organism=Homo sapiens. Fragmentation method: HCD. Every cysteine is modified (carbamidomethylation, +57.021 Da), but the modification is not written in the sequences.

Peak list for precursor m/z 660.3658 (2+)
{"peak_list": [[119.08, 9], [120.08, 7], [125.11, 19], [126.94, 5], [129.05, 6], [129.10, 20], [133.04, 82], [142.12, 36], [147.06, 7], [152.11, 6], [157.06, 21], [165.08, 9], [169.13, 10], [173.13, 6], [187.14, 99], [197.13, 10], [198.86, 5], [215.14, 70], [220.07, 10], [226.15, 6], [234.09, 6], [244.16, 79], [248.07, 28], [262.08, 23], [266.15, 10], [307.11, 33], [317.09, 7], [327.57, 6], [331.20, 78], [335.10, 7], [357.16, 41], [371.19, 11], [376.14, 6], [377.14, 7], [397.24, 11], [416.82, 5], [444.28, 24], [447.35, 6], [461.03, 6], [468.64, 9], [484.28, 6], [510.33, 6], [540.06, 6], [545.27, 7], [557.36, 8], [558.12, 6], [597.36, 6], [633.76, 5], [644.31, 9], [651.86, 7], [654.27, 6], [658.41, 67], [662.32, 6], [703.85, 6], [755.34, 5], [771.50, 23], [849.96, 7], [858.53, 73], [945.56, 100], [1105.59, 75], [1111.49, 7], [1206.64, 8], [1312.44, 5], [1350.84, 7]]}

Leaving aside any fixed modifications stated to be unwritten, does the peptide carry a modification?
Nope.

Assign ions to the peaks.
129.10 = y1-H2O, 133.04 = imm. C(cam), 187.14 = a2, 197.13 = b2-H2O, 215.14 = b2, 220.07 = int. CS-CO, 226.15 = y2-H2O, 234.09 = int. TC-CO, 244.16 = y2, 248.07 = int. CS, 262.08 = int. TC, 317.09 = int. CSS-H2O, 331.20 = y3, 335.10 = int. CSS, 357.16 = b3-H2O, 444.28 = y4, 557.36 = y5, 644.31 = b6-H2O, 658.41 = y6, 662.32 = b6, 771.50 = y7, 858.53 = y8, 945.56 = y9, 1105.59 = y10, 1206.64 = y11

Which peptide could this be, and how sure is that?
LTCSSITILSPK (secure, 99%)

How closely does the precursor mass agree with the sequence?
Error in ppm: +0.3 (calculated m/z 660.3656).

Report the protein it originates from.
Kallikrein-10 (KLK10, O43240), residues 188 to 199.